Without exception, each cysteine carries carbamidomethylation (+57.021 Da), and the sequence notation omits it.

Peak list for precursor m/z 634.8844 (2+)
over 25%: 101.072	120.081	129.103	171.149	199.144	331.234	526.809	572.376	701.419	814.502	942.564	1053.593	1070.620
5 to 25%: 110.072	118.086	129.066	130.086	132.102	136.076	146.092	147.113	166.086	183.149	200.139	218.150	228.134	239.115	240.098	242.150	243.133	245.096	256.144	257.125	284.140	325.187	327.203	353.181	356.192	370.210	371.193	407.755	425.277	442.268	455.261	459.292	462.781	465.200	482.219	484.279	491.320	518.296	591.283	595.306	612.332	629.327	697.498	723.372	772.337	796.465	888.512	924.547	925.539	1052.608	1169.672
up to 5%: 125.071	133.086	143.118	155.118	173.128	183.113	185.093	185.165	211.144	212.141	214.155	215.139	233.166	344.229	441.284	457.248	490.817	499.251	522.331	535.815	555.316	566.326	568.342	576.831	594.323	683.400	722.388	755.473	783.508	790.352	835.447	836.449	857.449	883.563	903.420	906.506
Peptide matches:
#1 VVQQLEIQLAK (prob. 50%)
#2 VVQQLELQLAK (prob. 50%)
The sequence fits with Ile and with Leu.
Measured neutral mass: 1267.754 Da
Matched peaks for the leading candidate:
101.072	imm(Q)
129.103	y1-H2O
130.086	y1-NH3
147.113	y1
171.149	a2
199.144	b2
200.139	y2-H2O
214.155	int. QL-CO
215.139	int. LE-CO
218.150	y2
228.134	int. VQ
242.150	int. QL
243.133	int. LE
257.125	int. QQ
327.203	b3
331.234	y3
353.181	int. QLE-H2O
356.192	int. VQQ
370.210	int. QQL
371.193	int. QLE
407.755	y7²⁺
441.284	y4-H2O
442.268	y4-NH3
455.261	b4
459.292	y4
462.781	y8-H2O²⁺
484.279	int. QLEI
499.251	int. QQLE
526.809	y9-H2O²⁺
535.815	y9²⁺
568.342	b5
572.376	y5
576.831	y10-NH3²⁺
701.419	y6
814.502	y7
924.547	y8-H2O
925.539	y8-NH3
942.564	y8
1052.608	y9-H2O
1053.593	y9-NH3
1070.620	y9

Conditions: In terms of species, the sample is from Homo sapiens. Recorded for this sample: strain: SUP-B15; material: cells; extract: HLA class I bound peptides (immunoprecipitation); method: Q Exactive. Fragmentation = HCD.